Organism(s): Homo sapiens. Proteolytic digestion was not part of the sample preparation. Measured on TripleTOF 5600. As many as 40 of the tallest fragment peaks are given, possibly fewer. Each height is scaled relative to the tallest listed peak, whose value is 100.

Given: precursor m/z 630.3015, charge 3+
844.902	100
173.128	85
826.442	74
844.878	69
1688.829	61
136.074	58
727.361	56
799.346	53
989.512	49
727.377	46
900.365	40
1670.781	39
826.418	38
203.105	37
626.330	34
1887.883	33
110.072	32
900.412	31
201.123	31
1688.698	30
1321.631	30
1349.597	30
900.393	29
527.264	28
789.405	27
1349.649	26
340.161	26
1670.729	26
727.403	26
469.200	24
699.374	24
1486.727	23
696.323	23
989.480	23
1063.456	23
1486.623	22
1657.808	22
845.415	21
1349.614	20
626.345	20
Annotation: 203.11 -> y2 | 340.16 -> y3 | 469.20 -> y4 | 696.32 -> y6 | 799.35 -> y7 | 900.39 -> y8 | 1063.46 -> y9 | 1688.83 -> y15 | 844.88 -> y15++ | 201.12 -> b2 | 727.38 -> b7 | 826.44 -> b8 | 989.51 -> b9 | 1321.63 -> b12 | 1670.78 -> y15-H2O | 173.13 -> a2 | 699.37 -> a7 | 527.26 -> internal PRSGE | 626.33 -> internal PRSGEV | 110.07 -> H immonium | 136.07 -> Y immonium
Possible peptides:
1. TVPRSGEVYTCQVEHPS - 99%
Modified residues: none
Chemical formula: C80H125N23O28S
Monoisotopic mass: 1887.8785 Da
Intensity explained: 59%
Backbone bonds with an ion: 10 of 16
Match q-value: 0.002
Observed mass: 1887.883 Da